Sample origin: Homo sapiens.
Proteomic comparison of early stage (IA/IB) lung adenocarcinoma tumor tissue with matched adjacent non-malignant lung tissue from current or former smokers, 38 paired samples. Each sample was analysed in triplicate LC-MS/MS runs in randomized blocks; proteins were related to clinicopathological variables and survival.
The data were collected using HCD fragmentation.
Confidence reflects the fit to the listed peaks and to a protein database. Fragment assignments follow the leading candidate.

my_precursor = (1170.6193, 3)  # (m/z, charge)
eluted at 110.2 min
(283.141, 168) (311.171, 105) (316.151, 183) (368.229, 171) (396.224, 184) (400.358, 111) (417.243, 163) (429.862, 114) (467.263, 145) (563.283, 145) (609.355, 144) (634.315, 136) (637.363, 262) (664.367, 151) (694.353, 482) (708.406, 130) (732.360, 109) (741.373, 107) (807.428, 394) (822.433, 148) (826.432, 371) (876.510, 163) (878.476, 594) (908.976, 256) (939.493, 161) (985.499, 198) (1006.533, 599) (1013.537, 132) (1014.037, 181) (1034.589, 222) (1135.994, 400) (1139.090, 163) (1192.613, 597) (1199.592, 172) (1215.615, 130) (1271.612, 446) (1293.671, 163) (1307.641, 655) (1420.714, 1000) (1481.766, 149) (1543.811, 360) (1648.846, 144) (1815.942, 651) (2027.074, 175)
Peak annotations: 417.243 (y3), 694.353 (y5), 807.428 (y6), 878.476 (y7), 1006.533 (y8), 1192.613 (y9), 1307.641 (y10), 1420.714 (y11), 1815.942 (y15), 1013.537 (y17^2+), 1648.846 (y29^2+), 876.510 (b8), 1034.589 (b10), 563.283 (y4-17), 283.141 (int. PAN), 396.224 (int. LPAN), 664.367 (int. PPENIL), 1014.037 (y17^2+ iso1)
Assignment: VLPPENILSAYQGTPLPANILDWQALNYEIR isolated at M+1
ID confidence: likely
Also possible: VLPPENILSAYQGTPLPAN[+0.9840]ILDWQALNYEIR - long shot
Protein: Serum amyloid P-component (APCS, P02743)
Organism: Homo sapiens
Measured neutral mass: 3508.836 Da (M+1 peak)